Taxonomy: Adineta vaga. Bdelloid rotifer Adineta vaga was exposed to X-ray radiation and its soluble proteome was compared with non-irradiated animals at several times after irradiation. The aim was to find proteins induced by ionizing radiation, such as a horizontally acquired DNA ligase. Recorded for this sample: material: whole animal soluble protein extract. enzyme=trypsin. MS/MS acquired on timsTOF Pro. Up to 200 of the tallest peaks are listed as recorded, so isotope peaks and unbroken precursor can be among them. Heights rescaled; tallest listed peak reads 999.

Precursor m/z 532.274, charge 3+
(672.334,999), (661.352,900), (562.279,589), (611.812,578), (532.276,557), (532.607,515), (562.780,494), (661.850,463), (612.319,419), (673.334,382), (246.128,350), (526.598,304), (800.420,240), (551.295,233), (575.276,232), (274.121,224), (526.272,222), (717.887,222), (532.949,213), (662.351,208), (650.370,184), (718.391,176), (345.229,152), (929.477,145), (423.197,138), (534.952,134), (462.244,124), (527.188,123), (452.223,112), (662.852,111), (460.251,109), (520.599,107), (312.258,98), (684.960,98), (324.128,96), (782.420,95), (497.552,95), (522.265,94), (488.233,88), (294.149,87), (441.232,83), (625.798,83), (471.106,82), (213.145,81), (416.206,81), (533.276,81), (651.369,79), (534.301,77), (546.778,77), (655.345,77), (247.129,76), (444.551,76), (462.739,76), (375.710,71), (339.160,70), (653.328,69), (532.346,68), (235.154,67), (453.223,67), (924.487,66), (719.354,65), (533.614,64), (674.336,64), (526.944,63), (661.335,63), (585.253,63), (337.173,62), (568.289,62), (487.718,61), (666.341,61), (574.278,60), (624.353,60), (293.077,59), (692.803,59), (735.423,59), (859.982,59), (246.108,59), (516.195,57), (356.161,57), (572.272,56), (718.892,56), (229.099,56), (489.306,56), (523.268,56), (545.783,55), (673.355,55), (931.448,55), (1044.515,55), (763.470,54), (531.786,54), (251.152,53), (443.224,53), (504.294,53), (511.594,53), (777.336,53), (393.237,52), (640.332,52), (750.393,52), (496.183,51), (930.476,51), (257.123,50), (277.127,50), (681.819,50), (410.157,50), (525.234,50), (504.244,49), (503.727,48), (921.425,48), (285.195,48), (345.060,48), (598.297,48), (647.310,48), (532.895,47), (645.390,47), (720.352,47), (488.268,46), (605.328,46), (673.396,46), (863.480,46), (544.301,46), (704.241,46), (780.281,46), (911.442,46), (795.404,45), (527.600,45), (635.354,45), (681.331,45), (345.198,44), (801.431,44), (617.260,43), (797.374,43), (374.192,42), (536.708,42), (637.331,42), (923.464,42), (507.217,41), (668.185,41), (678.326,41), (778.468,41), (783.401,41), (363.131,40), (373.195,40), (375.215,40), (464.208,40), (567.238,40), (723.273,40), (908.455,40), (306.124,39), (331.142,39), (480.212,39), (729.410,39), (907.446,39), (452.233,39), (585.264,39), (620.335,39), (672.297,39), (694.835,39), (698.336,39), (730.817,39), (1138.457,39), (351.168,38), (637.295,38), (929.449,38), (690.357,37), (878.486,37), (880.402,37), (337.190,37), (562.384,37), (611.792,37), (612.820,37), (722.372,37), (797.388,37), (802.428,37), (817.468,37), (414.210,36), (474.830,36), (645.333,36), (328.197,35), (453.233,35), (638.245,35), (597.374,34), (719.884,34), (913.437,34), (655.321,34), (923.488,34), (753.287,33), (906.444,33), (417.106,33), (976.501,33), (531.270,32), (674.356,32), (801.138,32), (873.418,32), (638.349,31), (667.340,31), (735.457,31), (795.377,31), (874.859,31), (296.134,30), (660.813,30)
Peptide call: C(+57.02)LVVH(+57.02)EKPDDLGR
Probability correct: 90%
Modifications: carbamidomethylation on C1 and carbamidomethylation on H5 | Chemical formula: C67H111N21O22S | Backbone bonds with an ion: 10 of 12 | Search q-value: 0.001 | Observed mass: 1593.800 Da | Residues the ladder does not order: L11-R13
Peak identities:
672.334: y6
661.352: y11²⁺
562.279: y9²⁺
611.812: y10²⁺
532.276: p³⁺
532.607: p³⁺ isotope
562.780: y9²⁺ isotope
661.850: y11²⁺ isotope
612.319: y10²⁺ isotope
673.334: y6 isotope
246.128: a2
526.598: p-NH3³⁺
800.420: y7
551.295: int. VH(+57.02)EK
575.276: y5
274.121: b2
526.272: p-H2O³⁺
717.887: y12²⁺
662.351: y11²⁺ 2nd isotope
718.391: y12²⁺ isotope
345.229: y3
929.477: y8
423.197: int. VH(+57.02)E
462.244: b7²⁺
452.223: int. H(+57.02)EK
662.852: y11²⁺ 3rd isotope
460.251: y4
324.128: int. H(+57.02)E
782.420: y7-H2O
522.265: int. VVH(+57.02)E
441.232: y11³⁺
625.798: b10²⁺
247.129: a2 isotope
453.223: int. H(+57.02)EK isotope
674.336: y6 2nd isotope
568.289: b9²⁺
666.341: b5
718.892: y12²⁺ 2nd isotope
523.268: int. VVH(+57.02)E isotope
443.224: y4-NH3
930.476: y8 isotope
911.442: y8-H2O
345.198: a3
783.401: y7-NH3
373.195: b3
612.820: y10²⁺ 2nd isotope
328.197: y3-NH3
923.488: b7
906.444: b7-NH3
638.349: a5
667.340: b5 isotope
795.377: b6
296.134: int. H(+57.02)E-CO